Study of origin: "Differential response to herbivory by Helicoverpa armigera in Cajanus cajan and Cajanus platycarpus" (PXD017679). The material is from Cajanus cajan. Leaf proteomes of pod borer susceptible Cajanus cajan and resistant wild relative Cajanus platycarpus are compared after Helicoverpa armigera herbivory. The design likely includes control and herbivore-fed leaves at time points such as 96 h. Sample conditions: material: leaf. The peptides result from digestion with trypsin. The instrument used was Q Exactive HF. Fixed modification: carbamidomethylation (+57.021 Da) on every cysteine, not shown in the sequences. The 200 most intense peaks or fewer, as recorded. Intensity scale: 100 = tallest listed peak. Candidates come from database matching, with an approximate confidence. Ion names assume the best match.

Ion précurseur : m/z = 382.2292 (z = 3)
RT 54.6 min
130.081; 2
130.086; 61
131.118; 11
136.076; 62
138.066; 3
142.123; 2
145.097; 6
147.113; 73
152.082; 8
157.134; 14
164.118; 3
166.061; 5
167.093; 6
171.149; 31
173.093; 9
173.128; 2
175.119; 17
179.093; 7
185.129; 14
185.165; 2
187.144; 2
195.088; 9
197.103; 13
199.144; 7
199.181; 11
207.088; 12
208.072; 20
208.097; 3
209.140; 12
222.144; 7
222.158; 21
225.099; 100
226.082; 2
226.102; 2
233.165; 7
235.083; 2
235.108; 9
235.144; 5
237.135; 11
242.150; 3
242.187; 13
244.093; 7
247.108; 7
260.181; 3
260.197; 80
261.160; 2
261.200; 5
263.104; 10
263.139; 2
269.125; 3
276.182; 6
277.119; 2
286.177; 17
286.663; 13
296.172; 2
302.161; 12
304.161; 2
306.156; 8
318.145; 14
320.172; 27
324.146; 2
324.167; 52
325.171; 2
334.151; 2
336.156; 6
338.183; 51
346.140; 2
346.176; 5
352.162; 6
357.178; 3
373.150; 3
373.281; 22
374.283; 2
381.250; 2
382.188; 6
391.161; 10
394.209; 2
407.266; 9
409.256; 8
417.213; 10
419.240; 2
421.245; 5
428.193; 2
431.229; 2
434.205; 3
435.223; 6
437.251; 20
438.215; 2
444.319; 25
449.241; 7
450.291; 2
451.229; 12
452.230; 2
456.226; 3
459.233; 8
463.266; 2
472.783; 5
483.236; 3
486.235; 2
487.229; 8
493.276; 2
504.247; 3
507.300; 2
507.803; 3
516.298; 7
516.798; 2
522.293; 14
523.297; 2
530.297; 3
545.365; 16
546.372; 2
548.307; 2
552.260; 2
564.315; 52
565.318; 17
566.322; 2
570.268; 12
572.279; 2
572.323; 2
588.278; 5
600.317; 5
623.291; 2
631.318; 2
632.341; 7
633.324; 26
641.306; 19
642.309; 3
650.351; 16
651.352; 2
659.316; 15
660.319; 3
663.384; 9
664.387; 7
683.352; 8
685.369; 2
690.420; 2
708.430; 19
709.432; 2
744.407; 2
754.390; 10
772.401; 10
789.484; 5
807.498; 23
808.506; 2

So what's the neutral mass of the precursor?
From (m/z − 1.00728) × 3 we get 1143.666 Da.

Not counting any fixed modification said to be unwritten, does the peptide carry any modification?
No, none.

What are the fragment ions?
- 130.086: y1-NH3
- 136.076: immonium Y
- 147.113: y1
- 173.128: a2
- 187.144: y3++
- 242.187: y2-H2O
- 260.197: y2
- 261.200: y2 13C
- 286.177: int. TAI
- 306.156: int. SHV-H2O
- 318.145: int. YTA-H2O
- 320.172: b3-H2O
- 324.167: int. SHV
- 325.171: int. SHV 13C
- 336.156: int. YTA
- 338.183: b3
- 373.281: y3
- 374.283: y3 13C
- 409.256: a4
- 419.240: b4-H2O
- 435.223: int. VYTA
- 437.251: b4
- 444.319: y4
- 449.241: int. YTAI
- 472.783: y8++
- 487.229: int. SHVY
- 516.298: y9++
- 516.798: y9++ 13C
- 545.365: y5
- 546.372: y5 13C
- 572.323: a5
- 600.317: b5
- 683.352: b6-H2O
- 690.420: y6-H2O
- 708.430: y6
- 709.432: y6 13C
- 744.407: a7
- 754.390: b7-H2O
- 772.401: b7
- 789.484: y7-H2O
- 807.498: y7
- 808.506: y7 13C

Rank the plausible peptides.
LSHVYTAILK
ID confidence: near certain
Alternatives: none